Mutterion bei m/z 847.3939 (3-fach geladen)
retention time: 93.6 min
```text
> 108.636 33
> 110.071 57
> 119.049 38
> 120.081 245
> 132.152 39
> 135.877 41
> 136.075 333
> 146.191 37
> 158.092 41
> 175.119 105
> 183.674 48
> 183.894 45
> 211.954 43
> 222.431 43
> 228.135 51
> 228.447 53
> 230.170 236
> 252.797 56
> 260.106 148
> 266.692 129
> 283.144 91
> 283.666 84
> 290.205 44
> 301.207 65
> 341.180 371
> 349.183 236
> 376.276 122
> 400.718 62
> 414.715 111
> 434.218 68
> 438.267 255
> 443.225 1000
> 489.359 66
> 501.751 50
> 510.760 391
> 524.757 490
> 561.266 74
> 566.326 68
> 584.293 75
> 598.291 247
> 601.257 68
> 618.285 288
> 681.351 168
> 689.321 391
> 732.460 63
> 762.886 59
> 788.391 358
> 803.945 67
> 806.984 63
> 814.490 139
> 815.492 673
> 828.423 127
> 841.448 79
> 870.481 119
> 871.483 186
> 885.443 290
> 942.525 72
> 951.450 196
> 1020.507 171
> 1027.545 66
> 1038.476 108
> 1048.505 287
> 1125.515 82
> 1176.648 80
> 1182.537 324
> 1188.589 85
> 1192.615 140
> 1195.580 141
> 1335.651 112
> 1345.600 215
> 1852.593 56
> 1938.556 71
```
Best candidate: (+229.16)-AHQDFGYFYGSSYVAGPDSSR (0.99)
Mods: a TMT 6/10/11-plex tag on the N-terminus; Monoisotopic mass: 2539.1607 Da; Precursor mass error: -0.3 ppm; Explained intensity: 66%; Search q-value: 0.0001; Protein's organism: Felis catus; Neutral mass: 2539.160 Da; Order taken from the database: P17-D18
Fragment ions: 110.071 is imm. H; 120.081 is imm. F; 136.075 is imm. Y; 158.092 is y1-NH3; 175.119 is y1; 228.135 is internal VAG; 230.170 is cleaved tag; 283.666 is b3++; 301.207 is b1; 341.180 is b4++; 349.183 is y3; 414.715 is b5++; 434.218 is b6-H2O++; 438.267 is b2; 443.225 is b6++; 524.757 is b7++; 561.266 is y5; 566.326 is b3; 598.291 is b8++; 601.257 is y6-NH3; 618.285 is y6; 681.351 is b4; 689.321 is y7; 788.391 is y8; 828.423 is b5; 885.443 is b6; 951.450 is y9; 1020.507 is a7; 1038.476 is y10; 1048.505 is b7; 1125.515 is y11; 1182.537 is y12; 1195.580 is b8; 1345.600 is y13

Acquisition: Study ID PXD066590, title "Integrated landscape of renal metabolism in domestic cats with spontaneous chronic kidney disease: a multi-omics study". The sample derives from Felis catus. Sample details: material: kidney medulla. Proteolysis was carried out with trypsin. Instrument used: Orbitrap Fusion Lumos.